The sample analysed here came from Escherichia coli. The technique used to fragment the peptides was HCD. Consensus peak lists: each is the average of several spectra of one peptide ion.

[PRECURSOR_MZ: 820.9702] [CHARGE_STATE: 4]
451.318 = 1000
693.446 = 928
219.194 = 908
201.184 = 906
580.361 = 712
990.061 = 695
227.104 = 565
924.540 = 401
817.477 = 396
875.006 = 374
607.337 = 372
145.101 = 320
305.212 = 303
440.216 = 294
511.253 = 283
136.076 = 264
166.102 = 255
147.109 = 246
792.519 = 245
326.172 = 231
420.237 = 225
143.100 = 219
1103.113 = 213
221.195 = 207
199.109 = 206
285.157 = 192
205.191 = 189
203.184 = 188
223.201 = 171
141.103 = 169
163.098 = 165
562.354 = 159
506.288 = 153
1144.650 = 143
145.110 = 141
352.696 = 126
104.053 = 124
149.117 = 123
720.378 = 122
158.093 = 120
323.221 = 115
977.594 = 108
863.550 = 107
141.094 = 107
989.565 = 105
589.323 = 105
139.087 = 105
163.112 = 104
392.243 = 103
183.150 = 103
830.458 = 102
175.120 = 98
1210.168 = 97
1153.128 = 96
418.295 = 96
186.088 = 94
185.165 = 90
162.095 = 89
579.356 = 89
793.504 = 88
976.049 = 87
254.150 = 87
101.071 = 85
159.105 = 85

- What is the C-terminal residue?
  K (lysine).

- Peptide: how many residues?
  22 amino acid residues.

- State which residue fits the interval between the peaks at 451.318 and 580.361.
  Observed difference: 129.043. Matching residue: glutamate (E). Residue mass: 129.043.

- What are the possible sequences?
  (itraq8)-SNTPILVDGK(itraq8)DVMPEVNAVLEK(itraq8)
Certainty: 0.99

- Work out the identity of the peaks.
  {"104.053": "M immonium", "158.093": "NA-CO internal", "186.088": "NA internal", "199.109": "TP internal", "227.104": "PE internal", "285.157": "VNA internal", "305.212": "cleaved tag", "326.172": "PEV internal", "392.243": "b1", "440.216": "PEVN internal", "451.318": "y1", "506.288": "b2", "511.253": "PEVNA internal", "562.354": "y2-H2O", "580.361": "y2", "589.323": "b3-H2O", "607.337": "b3", "693.446": "y3", "720.378": "DGK(itraq8)D internal", "792.519": "y4", "817.477": "b5", "863.550": "y5", "875.006": "b11²⁺", "924.540": "b12²⁺", "977.594": "y6", "990.061": "b13²⁺", "1103.113": "b15²⁺", "1144.650": "b8"}

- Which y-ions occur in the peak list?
  y1, y2, y3, y4, y5 and y6.

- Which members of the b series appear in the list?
  b1, b2, b3, b5, b8, b11, b12, b13 and b15.

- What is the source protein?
  Glucose-6-phosphate isomerase (pgi, P0A6T1), residues 105 to 126.